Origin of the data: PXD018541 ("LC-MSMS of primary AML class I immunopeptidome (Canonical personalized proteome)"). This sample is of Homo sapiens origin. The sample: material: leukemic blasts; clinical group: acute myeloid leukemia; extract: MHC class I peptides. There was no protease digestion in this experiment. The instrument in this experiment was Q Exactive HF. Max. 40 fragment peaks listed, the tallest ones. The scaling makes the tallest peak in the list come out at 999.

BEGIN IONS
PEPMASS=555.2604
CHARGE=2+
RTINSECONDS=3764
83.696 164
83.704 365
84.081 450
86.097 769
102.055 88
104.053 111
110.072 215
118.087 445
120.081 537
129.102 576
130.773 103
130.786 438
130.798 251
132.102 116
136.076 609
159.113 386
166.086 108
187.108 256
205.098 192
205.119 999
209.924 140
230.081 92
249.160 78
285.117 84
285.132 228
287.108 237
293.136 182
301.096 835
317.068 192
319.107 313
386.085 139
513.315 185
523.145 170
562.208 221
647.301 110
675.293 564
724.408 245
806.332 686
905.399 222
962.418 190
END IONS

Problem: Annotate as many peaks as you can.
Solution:
  118.087 y1
  205.119 y2
  562.208 b4
  675.293 b5
  806.332 b6
  905.399 b7
  187.108 y2-H2O
  647.301 a5
  86.097 imm L/I
  104.053 imm M
  110.072 imm H
  136.076 imm Y

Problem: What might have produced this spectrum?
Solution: YM(ox)NHIMVSV (secure)